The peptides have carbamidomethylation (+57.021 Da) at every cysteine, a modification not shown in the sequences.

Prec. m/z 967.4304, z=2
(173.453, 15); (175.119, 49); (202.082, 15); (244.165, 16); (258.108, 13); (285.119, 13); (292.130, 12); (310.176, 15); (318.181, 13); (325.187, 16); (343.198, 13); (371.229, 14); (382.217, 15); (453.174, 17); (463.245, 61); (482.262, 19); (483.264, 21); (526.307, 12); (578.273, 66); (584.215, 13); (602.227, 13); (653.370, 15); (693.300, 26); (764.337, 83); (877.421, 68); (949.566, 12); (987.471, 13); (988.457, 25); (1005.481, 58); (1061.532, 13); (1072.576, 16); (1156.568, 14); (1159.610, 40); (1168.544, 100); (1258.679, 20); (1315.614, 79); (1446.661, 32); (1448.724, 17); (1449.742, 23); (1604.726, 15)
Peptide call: GANSGTMFYQIADDCKR 99%
Mods: only the fixed ones; Formula: C80H124N24O28S2; Error: +0.2 ppm; Explained intensity: 64%; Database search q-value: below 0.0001; Source protein: Formimidoylglutamase (hutG, Q8RFN0)
What each peak is:
(173.453, 15) = ?; (175.119, 49) = y1+; (202.082, 15) = int NS; (244.165, 16) = ?; (258.108, 13) = ?; (285.119, 13) = ?; (292.130, 12) = int YQ; (310.176, 15) = ?; (318.181, 13) = ?; (325.187, 16) = ?; (343.198, 13) = ?; (371.229, 14) = ?; (382.217, 15) = ?; (453.174, 17) = ?; (463.245, 61) = y3+; (482.262, 19) = ?; (483.264, 21) = ?; (526.307, 12) = ?; (578.273, 66) = y4+; (584.215, 13) = ?; (602.227, 13) = b7-NH3+; (653.370, 15) = ?; (693.300, 26) = y5+; (764.337, 83) = y6+; (877.421, 68) = y7+; (949.566, 12) = ?; (987.471, 13) = y8-H2O+; (988.457, 25) = y8-NH3+; (1005.481, 58) = y8+; (1061.532, 13) = ?; (1072.576, 16) = ?; (1156.568, 14) = ?; (1159.610, 40) = ?; (1168.544, 100) = y9+; (1258.679, 20) = ?; (1315.614, 79) = y10+; (1446.661, 32) = y11+; (1448.724, 17) = ?; (1449.742, 23) = ?; (1604.726, 15) = y13+

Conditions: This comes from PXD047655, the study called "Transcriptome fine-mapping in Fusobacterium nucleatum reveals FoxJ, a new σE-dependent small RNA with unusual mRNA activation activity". Sample species: Fusobacterium nucleatum subsp. nucleatum ATCC 23726. Recorded for this sample: strain: ATCC 23726; material: cells; genome: NZ_CP028109.1. Protein digestion was performed with trypsin. Spectra from Orbitrap Fusion, fragmentation method HCD.